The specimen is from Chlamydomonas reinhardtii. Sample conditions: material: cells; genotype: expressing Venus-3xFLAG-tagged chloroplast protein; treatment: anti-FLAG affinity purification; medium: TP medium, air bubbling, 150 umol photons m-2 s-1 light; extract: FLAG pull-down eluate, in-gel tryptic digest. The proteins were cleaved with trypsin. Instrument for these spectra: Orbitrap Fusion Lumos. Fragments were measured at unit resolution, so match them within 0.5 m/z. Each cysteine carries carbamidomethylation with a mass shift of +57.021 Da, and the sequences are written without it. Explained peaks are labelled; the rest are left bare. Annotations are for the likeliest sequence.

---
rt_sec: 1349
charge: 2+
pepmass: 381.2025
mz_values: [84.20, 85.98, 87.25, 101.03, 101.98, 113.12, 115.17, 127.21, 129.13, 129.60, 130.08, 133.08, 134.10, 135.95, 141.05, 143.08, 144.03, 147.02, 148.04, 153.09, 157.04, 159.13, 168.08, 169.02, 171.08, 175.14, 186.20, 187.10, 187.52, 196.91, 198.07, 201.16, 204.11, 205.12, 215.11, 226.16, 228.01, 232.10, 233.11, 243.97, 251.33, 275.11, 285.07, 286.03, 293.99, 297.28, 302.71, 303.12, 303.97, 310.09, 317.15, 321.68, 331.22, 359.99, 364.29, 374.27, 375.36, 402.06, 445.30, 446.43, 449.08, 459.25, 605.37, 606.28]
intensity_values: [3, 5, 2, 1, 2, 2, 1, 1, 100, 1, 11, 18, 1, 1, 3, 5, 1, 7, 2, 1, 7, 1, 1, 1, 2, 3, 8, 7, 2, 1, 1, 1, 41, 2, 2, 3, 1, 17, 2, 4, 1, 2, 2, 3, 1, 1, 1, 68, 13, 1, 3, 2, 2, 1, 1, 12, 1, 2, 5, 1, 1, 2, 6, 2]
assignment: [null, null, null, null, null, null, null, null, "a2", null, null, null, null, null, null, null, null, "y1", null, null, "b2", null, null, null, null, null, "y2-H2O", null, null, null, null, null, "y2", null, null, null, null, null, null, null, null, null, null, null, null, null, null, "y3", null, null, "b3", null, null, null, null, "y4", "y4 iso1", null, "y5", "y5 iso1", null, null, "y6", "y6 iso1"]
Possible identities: {"GVCAAVGK": "99%"}
PTMs: only the fixed ones; Mass error: +0.4 ppm; Explained intensity: 63%; Bonds covered: 6 of 7; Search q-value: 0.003; Species: Chlamydomonas reinhardtii; Precursor neutral mass: 760.390 Da